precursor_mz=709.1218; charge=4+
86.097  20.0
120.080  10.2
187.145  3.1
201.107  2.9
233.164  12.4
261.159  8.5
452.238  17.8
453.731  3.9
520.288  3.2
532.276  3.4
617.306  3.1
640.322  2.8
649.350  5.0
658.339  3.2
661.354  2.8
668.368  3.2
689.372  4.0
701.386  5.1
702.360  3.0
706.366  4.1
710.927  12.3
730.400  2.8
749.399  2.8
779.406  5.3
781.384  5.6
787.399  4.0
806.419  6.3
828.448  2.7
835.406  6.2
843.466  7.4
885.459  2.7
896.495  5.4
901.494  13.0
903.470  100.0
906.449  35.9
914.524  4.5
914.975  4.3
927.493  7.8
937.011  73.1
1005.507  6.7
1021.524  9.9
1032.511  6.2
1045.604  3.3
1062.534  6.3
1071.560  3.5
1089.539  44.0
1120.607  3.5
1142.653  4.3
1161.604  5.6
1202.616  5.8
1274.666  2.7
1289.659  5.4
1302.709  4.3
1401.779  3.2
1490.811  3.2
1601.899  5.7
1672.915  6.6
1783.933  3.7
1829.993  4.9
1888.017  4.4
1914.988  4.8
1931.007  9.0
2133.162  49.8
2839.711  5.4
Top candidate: GHQVNIGEAVGVIAAQSIGEPGTQLTMR
Confidence: 99%
Molecular formula: C120H201N37O40S | Calculated mass: 2832.4552 Da | Mass error: +1.0 ppm | Share of listed intensity explained: 50% | Source protein: DNA-directed RNA polymerase subunit beta' (rpoC, Q3K5Y2) | Protein's organism: Pseudomonas fluorescens
Interpreted peaks: 86.097 [L/I immonium], 452.238 [y8++], 453.731 [b9++], 520.288 [y4], 649.350 [b6], 706.366 [b7], 749.399 [y6], 806.419 [y7], 835.406 [b8], 885.459 [y8-H2O], 901.494 [b19++], 903.470 [y8], 906.449 [b9], 914.975 [y18++], 1005.507 [b10], 1032.511 [y9], 1062.534 [b11], 1089.539 [y10], 1161.604 [b12], 1202.616 [y11], 1274.666 [b13], 1289.659 [y12], 1783.933 [b19-H2O], 1931.007 [b20]

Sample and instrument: Source organism: Pseudomonas fluorescens. Recorded for this sample: material: cells; medium: BHI broth; time: 24 h growth; extract: whole-cell lysate, tryptic digest. Peptides were generated by digestion with trypsin. MS/MS acquired on TripleTOF 6600.